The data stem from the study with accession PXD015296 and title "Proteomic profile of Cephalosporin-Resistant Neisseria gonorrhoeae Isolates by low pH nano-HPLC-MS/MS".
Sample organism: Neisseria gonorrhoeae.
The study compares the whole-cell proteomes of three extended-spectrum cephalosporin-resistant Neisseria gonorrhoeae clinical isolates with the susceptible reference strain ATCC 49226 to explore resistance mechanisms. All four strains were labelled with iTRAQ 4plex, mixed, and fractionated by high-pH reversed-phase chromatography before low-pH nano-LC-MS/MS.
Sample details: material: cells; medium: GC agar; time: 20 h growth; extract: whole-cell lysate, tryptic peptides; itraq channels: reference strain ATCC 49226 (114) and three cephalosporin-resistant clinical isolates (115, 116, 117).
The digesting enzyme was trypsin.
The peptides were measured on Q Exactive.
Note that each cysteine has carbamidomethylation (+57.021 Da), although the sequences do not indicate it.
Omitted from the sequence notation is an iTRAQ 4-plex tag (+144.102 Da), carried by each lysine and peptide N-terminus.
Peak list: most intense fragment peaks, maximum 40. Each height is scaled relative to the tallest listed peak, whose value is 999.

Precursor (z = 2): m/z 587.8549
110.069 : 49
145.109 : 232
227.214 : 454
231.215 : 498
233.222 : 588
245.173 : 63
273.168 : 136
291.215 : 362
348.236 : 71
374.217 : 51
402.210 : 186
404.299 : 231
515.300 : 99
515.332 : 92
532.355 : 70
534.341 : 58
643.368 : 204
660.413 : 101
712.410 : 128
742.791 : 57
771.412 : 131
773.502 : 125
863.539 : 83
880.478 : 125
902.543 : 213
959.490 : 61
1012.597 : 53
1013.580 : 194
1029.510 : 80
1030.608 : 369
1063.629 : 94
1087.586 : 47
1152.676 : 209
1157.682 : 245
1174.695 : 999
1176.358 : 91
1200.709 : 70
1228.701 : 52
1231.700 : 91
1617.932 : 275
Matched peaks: [(291.215, "y_1 +K"), (404.299, "y_2 +L"), (532.355, "y_3 +Q"), (660.413, "y_4 +Q"), (773.502, "y_5 +L"), (902.543, "y_6 +E"), (273.168, "b_1 +Q"), (402.210, "b_2 +E"), (515.300, "b_3 +L"), (771.412, "b_5 +QQ"), (515.332, "y_3-NH3"), (245.173, "a_1"), (374.217, "a_2"), (145.109, "intact tag")]
Proposed peptides:
#1 QELQQLK (99%)
Calculated mass: 1173.6961 Da | Precursor mass error: -0.7 ppm | Organism: Neisseria gonorrhoeae | Measured neutral mass: 1173.695 Da